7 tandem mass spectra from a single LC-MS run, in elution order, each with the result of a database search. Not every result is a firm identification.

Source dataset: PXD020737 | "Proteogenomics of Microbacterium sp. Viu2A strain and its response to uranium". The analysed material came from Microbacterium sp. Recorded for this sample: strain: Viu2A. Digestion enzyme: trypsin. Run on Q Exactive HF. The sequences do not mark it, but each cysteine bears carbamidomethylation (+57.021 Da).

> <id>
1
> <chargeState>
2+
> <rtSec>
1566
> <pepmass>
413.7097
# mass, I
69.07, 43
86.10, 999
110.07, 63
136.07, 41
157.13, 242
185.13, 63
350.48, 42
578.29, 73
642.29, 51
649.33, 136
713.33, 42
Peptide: IAGSM[Oxidation]GFK
Chance of being right: 90%
Elemental formula: C36H59N9O11S
Calculated monoisotopic mass: 825.4055 Da
Explained peaks:
86.10	immonium L/I
157.13	a2
185.13	b2
578.29	y6-CH4SO
642.29	y6
649.33	y7-CH4SO
713.33	y7

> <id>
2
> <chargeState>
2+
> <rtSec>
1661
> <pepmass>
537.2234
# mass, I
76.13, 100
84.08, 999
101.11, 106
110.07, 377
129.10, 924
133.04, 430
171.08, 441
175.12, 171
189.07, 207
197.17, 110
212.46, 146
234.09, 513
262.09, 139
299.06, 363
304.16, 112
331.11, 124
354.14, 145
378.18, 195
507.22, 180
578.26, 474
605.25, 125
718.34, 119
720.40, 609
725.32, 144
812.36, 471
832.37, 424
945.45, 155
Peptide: CTSFAECAK
Chance of being right: 99%
Elemental formula: C43H68N12O16S2
Calculated monoisotopic mass: 1072.4318 Da
Explained peaks:
84.08	immonium K-NH3
101.11	immonium K
129.10	y1-H2O
133.04	a1
234.09	a2
262.09	b2
331.11	b3-H2O
378.18	y3
507.22	y4
578.26	y5
725.32	y6
812.36	y7

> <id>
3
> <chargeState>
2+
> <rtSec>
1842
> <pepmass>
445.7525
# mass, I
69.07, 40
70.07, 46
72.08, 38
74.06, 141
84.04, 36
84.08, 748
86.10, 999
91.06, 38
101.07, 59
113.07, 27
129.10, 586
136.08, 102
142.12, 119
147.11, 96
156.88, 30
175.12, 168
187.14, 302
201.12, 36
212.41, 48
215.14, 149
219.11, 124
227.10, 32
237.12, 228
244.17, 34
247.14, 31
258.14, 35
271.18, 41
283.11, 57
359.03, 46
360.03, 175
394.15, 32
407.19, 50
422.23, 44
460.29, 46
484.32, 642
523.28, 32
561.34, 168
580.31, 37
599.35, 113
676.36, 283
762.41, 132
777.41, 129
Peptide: ITDTATLR
Chance of being right: 98%
Elemental formula: C37H67N11O14
Calculated monoisotopic mass: 889.4869 Da
Explained peaks:
74.06	immonium T
86.10	immonium L/I
175.12	y1
187.14	a2
215.14	b2
271.18	y2-NH3
460.29	y4
561.34	y5
676.36	y6
777.41	y7

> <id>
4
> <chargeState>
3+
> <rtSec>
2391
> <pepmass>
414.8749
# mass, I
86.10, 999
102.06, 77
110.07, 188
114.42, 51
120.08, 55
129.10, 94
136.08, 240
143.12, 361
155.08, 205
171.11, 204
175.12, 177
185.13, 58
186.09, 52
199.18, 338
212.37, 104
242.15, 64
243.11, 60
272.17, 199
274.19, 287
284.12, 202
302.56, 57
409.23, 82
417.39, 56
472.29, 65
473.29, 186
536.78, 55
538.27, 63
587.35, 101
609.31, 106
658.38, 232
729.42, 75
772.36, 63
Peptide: LLEDYAEHPR
Chance of being right: 50%
Other contenders: LIEDYAEHPR (confidence 50%)
Explained peaks, assuming the first:
86.10	immonium L/I
102.06	immonium E
110.07	immonium H
136.08	immonium Y
175.12	y1
199.18	a2
272.17	y2
409.23	y3
538.27	y4
609.31	y5

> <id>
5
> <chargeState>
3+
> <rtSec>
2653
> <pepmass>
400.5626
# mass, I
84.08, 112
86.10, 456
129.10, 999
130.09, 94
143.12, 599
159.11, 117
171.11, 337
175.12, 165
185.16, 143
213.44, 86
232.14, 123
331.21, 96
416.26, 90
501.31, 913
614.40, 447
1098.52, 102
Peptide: VADGDKIGLVGR
Chance of being right: 99%
Elemental formula: C51H90N16O17
Calculated monoisotopic mass: 1198.6670 Da
Explained peaks:
84.08	immonium K-NH3
86.10	immonium L/I
143.12	a2
171.11	b2
175.12	y1
232.14	y2
331.21	y3
501.31	y5
614.40	y6

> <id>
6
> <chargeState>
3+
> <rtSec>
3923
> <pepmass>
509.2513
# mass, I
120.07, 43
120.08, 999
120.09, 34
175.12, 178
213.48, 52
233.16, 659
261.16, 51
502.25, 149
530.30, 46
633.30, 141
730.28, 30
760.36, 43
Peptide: FIFDSRDDNAAVR
Chance of being right: 90%
Elemental formula: C66H100N20O22
Calculated monoisotopic mass: 1524.7321 Da
Explained peaks:
120.08	immonium F
175.12	y1
233.16	a2
261.16	b2
502.25	y9++
530.30	y5
633.30	y11++
760.36	y7

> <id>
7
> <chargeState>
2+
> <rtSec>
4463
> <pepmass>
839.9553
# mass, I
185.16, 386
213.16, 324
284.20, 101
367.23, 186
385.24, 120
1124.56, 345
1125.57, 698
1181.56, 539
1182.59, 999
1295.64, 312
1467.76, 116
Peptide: IVATLGPATSTYETVR
Chance of being right: 90%
Elemental formula: C74H123N19O25
Calculated monoisotopic mass: 1677.8938 Da
Explained peaks:
185.16	a2
213.16	b2
284.20	b3
367.23	b4-H2O
385.24	b4
1124.56	y10